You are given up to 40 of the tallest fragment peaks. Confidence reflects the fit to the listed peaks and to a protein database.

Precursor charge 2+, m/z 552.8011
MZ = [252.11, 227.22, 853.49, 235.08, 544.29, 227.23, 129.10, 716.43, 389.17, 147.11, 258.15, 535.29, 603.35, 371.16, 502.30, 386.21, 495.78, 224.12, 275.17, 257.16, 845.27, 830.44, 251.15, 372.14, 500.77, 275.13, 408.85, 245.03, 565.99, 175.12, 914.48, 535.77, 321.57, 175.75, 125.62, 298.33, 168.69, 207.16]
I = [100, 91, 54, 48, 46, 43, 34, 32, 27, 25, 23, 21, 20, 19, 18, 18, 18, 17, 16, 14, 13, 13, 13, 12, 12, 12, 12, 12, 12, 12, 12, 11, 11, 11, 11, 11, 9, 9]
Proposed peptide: NHHLTVQQK
ID confidence: 99%
Elemental formula: C47H77N17O14 | Monoisotopic mass: 1103.5836 Da | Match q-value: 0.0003 | Organism: Danio rerio | Neutral mass: 1103.588 Da | Stretches of unproven order: V6-Q7
Ion assignments: {"y1": 147.11, "y2": 275.17, "y4": 502.30, "y5": 603.35, "y6": 716.43, "y7": 853.49, "y8 2+": 495.78, "b2": 252.11, "b3": 389.17, "b7": 830.44, "y1-H2O": 129.10, "y2-H2O": 257.16, "y2-NH3": 258.15, "y3-NH3": 386.21, "b2-NH3": 235.08, "b3-H2O": 371.16, "b3-NH3": 372.14, "a2": 224.12, "prec-NH3 2+": 544.29, "internal HL": 251.15, "internal HH": 275.13}

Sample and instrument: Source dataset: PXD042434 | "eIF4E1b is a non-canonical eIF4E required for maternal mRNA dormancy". The origin of the sample is Danio rerio. enzyme=trypsin. Precursors were fragmented using HCD.